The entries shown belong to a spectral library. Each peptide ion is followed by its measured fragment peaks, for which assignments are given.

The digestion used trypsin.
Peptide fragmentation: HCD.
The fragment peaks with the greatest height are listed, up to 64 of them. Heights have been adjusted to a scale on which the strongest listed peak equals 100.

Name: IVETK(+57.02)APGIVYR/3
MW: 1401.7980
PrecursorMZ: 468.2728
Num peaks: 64
141.102 7 internal-AP-CO
147.112 5
155.081 2 internal-PG
167.081 2
169.097 10 internal-AP
173.128 2
175.118 10 y1
185.092 2
185.164 39 a2
186.123 17
195.076 4
201.123 5 internal-VE-CO
213.158 10 b2
216.097 4
223.107 2
229.118 4 internal-VE
240.134 3
244.091 2
244.165 6
259.074 4
261.155 2
266.148 2
268.165 2 internal-PGI
270.144 9
285.154 2
287.171 4 internal-TK(+57.02)
321.153 4 y2-NH3
325.188 2
330.110 2
338.182 4 y2
352.707 6 y6++
353.180 4
358.207 4 internal-TK(+57.02)A
368.191 3
381.176 8
398.203 2
437.251 9 y3
452.214 6
459.256 2
474.292 4
480.785 6 y8++
487.251 4 internal-ETK(+57.02)A
531.310 9 y9++
550.335 2 y4
557.317 7
573.320 2
580.233 4
586.315 3
586.824 12 y10-H2O++
595.827 7 y10++
607.357 10 y5
644.358 4
645.361 7 y11++
659.418 2
665.320 5
687.392 2 y6-NH3
693.402 9
704.407 100 y6
775.444 39 y7
808.387 2
822.429 2
960.561 5 y8
1061.613 4 y9
1062.617 4 y9 M+1
Confidence: very likely

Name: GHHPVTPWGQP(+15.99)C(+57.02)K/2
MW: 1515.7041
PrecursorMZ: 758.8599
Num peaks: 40
147.113 4 y1
147.638 2
147.650 2
154.022 2
167.092 3 a2
195.087 29 b2
196.340 2
217.119 3
221.416 3
246.091 5 internal-P(+15.99)C(+57.02)-CO
253.050 3
274.086 7 internal-P(+15.99)C(+57.02)
280.721 3
314.136 100 b3-H2O
332.146 39 b3
420.190 45 y3
450.555 3
469.216 6 internal-PWGQ
483.244 15
531.222 4 y4-NH3
570.263 4
589.360 16
605.273 8 y5
611.336 39
645.274 16
652.814 13 y11-H2O++
653.975 4
661.818 7 y11++
662.320 13
741.846 8
766.392 13
888.403 42 y7
904.413 14
905.418 16
984.514 4
989.453 7 y8
1097.526 4 b10
1185.570 76 y10
1300.637 5
1494.282 5
Confidence: very likely